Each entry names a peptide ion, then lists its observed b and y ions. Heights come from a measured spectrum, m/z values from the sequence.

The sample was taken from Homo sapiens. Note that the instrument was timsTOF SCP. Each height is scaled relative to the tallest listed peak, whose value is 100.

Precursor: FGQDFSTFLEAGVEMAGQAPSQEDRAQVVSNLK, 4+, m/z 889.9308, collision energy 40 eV
448.183 [51%] (b4)
461.272 [59%] (y4)
560.340 [22%] (y5)
565.320 [71%] (y10 2+)
595.251 [45%] (b5)
682.283 [65%] (b6)
785.913 [69%] (y14 2+)
821.431 [95%] (y15 2+)
913.971 [86%] (y17 2+)
930.399 [74%] (b8)
1015.010 [12%] (y19 2+)
1043.483 [28%] (b9)
1079.531 [100%] (y20 2+)

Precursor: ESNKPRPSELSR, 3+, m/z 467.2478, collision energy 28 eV
262.151 [27%] (y2)
375.235 [43%] (y3)
459.220 [46%] (b4)
471.262 [100%] (y8 2+)
504.278 [9%] (y4)
535.309 [63%] (y9 2+)
569.796 [32%] (b10 2+)
591.310 [20%] (y5)
592.331 [87%] (y10 2+)
635.847 [22%] (y11 2+)
688.362 [38%] (y6)
844.464 [38%] (y7)
941.516 [30%] (y8)

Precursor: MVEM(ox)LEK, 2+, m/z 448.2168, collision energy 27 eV
360.159 [43%] (b3)
389.239 [35%] (y3)
507.194 [14%] (b4)
536.275 [82%] (y4)
665.317 [100%] (y5)
764.386 [80%] (y6)